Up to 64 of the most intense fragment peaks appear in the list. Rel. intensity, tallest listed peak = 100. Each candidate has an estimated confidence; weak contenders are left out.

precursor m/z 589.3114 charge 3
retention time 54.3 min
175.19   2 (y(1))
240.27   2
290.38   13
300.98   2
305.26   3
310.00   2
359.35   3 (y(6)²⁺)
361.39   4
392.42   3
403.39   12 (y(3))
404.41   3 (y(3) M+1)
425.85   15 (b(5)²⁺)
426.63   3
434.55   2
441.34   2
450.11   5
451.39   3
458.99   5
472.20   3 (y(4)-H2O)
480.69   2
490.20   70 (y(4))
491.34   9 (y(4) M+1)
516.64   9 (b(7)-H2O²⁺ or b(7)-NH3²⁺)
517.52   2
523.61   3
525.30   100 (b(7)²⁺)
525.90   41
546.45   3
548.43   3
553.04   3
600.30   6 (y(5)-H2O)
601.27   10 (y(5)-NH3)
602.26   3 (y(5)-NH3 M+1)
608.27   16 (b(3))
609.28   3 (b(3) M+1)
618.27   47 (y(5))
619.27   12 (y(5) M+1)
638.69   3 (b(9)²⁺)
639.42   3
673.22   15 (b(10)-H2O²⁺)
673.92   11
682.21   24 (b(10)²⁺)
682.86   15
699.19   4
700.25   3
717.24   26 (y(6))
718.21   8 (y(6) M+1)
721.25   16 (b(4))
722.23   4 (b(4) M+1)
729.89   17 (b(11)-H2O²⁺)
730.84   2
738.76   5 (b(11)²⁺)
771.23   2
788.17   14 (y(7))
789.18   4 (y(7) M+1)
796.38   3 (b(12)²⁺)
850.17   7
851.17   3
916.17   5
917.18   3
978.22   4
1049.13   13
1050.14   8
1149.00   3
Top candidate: [iTRAQ8plex]-SSEIEQAVQSLDR (prob. 99%)
Modified residues: an iTRAQ 8-plex tag on the N-terminus | Theoretical neutral mass: 1764.9161 Da | Error: -2.1 ppm | Share of listed intensity explained: 70% | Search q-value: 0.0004 | Neutral mass: 1764.912 Da | Order not fixed by the main ion series: S1-E3

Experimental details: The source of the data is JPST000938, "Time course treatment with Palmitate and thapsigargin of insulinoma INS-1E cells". The material is from Rattus rattus. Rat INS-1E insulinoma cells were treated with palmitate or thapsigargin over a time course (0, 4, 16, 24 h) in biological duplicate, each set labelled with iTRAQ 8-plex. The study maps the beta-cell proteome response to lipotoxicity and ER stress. Sample conditions: material: INS-1E insulinoma cells; strain: INS-1E. Cleavage enzyme: trypsin. Peptides were fragmented with CID and the spectra were recorded on LTQ Orbitrap Velos. Low-resolution MS/MS; allow 0.5 m/z on fragment masses.